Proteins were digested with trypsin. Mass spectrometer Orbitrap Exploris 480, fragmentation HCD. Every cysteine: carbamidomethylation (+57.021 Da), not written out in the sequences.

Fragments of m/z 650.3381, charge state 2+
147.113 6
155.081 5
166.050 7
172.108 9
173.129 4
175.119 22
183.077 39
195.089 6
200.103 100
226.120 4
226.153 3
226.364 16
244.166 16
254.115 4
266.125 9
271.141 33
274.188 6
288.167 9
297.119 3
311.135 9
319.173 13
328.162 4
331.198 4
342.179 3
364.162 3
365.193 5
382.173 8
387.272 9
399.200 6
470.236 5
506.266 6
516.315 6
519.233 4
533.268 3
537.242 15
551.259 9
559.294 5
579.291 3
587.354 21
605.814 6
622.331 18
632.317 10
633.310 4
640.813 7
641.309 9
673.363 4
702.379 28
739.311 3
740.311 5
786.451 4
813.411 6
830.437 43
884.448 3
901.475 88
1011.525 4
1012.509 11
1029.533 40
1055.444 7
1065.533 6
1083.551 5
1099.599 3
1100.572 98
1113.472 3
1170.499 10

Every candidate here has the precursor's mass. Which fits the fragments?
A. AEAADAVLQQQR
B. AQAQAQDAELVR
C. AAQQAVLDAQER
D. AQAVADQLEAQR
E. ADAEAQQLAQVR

Answer: B
Matches (b and y ions) = 3 for A, 14 for B, 8 for C, 5 for D and 2 for E.

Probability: 0.99
Assignments: 172.108 = a2; 175.119 = y1; 183.077 = b2-NH3; 200.103 = b2; 254.115 = b3-NH3; 271.141 = b3; 274.188 = y2; 328.162 = int(QAQ); 382.173 = b4-NH3; 387.272 = y3; 399.200 = b4; 470.236 = b5; 506.266 = y9-H2O(2+); 516.315 = y4; 587.354 = y5; 605.814 = y11-H2O(2+); 702.379 = y6; 813.411 = y7-NH3; 830.437 = y7; 884.448 = y8-NH3; 901.475 = y8; 1011.525 = y9-H2O; 1012.509 = y9-NH3; 1029.533 = y9; 1083.551 = y10-NH3; 1100.572 = y10